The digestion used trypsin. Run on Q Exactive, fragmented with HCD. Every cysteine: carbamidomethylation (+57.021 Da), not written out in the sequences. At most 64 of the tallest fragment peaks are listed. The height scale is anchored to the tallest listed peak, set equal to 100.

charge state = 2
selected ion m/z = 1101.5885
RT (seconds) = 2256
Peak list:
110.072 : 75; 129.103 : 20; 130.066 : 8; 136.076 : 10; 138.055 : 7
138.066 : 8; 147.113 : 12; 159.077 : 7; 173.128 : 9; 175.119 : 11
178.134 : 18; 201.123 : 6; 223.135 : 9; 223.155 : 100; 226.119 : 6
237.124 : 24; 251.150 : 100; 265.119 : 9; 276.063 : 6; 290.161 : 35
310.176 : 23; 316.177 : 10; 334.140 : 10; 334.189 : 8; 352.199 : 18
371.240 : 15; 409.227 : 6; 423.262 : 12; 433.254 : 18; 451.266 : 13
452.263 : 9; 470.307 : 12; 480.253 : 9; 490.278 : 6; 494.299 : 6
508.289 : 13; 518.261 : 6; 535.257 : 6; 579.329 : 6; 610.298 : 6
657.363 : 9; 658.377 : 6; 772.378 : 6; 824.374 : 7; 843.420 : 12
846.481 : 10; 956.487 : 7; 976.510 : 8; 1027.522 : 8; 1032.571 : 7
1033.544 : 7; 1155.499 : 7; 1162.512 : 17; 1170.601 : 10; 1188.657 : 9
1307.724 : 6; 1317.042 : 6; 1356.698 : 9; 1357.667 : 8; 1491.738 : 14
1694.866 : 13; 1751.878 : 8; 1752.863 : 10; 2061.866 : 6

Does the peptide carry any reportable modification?
No modifications to list.

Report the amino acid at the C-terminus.
Residue: lysine (K).

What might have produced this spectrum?
HITVGPAGIWGVNKDYAIYK 99%

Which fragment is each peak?
223.155 -> a2 | 251.150 -> b2 | 110.072 -> H immonium | 310.176 -> y2 | 129.103 -> y1-H2O | 352.199 -> b3 | 433.254 -> b4-H2O | 451.266 -> b4 | 508.289 -> b5 | 1694.866 -> y15 | 423.262 -> y3 | 147.113 -> y1 | 136.076 -> Y immonium | 1170.601 -> y10 | 846.481 -> b9 | 1356.698 -> y11 | 1188.657 -> b12 | 657.363 -> y5 | 173.128 -> TV-CO internal | 976.510 -> y18 2+ | 334.189 -> b3-H2O | 1032.571 -> b10 | 494.299 -> y4 | 490.278 -> b5-H2O | 201.123 -> TV internal | 226.119 -> GPA internal | 658.377 -> b7-H2O | 772.378 -> y6

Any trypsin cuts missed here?
Cleavage did not occur after K14; the total is 1.

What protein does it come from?
Fish-egg lectin (LOC106593762, A0A1S3QLI1), residues 83 to 102; it is shared, with other genes numbering 3.